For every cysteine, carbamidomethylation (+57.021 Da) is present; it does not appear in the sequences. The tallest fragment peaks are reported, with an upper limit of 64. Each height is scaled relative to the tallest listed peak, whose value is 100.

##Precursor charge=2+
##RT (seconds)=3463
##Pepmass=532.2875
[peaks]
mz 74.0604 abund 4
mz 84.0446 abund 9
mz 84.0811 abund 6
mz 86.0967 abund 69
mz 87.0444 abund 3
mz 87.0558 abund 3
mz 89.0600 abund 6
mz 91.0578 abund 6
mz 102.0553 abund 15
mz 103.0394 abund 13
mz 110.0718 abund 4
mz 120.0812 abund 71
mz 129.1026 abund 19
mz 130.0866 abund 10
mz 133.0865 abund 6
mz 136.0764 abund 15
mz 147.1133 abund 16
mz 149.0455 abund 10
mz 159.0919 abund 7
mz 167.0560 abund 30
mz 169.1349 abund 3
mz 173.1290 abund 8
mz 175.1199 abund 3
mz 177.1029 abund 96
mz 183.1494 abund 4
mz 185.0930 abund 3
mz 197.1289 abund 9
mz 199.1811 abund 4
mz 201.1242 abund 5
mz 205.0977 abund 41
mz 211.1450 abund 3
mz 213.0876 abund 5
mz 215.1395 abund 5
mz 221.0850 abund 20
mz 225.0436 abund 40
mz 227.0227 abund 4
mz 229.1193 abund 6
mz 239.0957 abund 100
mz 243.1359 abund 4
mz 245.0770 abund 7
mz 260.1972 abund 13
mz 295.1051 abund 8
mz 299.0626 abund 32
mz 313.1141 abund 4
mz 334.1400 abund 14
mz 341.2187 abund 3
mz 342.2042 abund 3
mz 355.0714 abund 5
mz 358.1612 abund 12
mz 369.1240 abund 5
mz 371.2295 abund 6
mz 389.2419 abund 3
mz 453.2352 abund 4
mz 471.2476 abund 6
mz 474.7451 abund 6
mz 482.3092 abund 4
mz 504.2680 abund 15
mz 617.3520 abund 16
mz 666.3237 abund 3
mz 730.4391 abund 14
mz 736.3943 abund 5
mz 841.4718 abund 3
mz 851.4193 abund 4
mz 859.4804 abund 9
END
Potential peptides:
1. GFELIDEIK (favoured)
2. GFEIIDEIK (outside chance)
Mass alone cannot separate the I and L versions.
Observed mass: 1062.560 Da
Peak labels (best match): [(84.0446, "immonium E-H2O"), (84.0811, "immonium K-NH3"), (86.0967, "immonium L/I"), (102.0553, "immonium E"), (120.0812, "immonium F"), (129.1026, "y1-H2O"), (130.0866, "y1-NH3"), (147.1133, "y1"), (177.1029, "a2"), (201.1242, "int ID-CO"), (205.0977, "b2"), (215.1395, "int EL-CO"), (229.1193, "int ID"), (243.1359, "int EL"), (245.0770, "int DE"), (260.1972, "y2"), (334.1400, "b3"), (342.2042, "int LID"), (358.1612, "int IDE"), (371.2295, "y3-H2O"), (389.2419, "y3"), (471.2476, "int ELID"), (504.2680, "y4"), (617.3520, "y5"), (730.4391, "y6"), (841.4718, "y7-H2O"), (859.4804, "y7")]

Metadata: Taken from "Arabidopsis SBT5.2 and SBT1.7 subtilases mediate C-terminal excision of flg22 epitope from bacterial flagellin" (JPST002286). Conditions of this sample: organism: Arabidopsis thaliana; strain: Columbia; material: submerged culture medium; genotype: wild type; medium: B5 liquid medium with 1% sucrose; extract: Lys-C/trypsin digest. Peptides were produced with trypsin as the protease. Peptides were fragmented with HCD and the spectra were recorded on Q Exactive.